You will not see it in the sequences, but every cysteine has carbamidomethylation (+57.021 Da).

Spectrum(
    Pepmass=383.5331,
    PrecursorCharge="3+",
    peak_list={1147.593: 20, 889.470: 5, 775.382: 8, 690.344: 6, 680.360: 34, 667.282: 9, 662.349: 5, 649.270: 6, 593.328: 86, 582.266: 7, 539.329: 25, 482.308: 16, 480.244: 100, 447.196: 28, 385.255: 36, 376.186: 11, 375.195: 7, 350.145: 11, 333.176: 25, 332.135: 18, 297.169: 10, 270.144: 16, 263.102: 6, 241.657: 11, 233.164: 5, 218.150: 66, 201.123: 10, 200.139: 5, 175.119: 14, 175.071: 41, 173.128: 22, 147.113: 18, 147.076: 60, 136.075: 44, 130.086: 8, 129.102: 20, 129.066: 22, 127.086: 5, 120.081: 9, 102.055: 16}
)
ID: HPDPYGPPLR
Posterior probability: 99%
Alternatives: -
Formula: C53H77N15O14; Explained intensity: 25%; Measured neutral mass: 1147.577 Da; Termini: one end was not made by the enzyme; Order taken from the database: H1-D3, P8-L9
Fragment ions:
y1	175.119
y3	385.255
y4	482.308
y4²⁺	241.657
y5	539.329
b3	350.145
b4	447.196
b6	667.282
b3-H2O	332.135
b6-H2O	649.270
Y immonium	136.075

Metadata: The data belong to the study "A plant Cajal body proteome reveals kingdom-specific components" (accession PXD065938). This one is from Nicotiana benthamiana. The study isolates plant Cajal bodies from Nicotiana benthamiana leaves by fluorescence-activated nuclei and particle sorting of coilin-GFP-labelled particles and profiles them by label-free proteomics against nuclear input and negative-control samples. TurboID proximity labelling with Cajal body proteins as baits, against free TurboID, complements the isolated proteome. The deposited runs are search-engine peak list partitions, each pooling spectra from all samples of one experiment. Recorded for this sample: material: leaf nuclear fractions and isolated Cajal bodies; extract: fluorescence-activated sorted nuclei and particles, crosslink reversed; method: label-free, Orbitrap Exploris 480, top20 HCD; pooled peak list. The enzyme used for digestion was trypsin. The software merged each recognised isotope cluster into one peak at charge 1.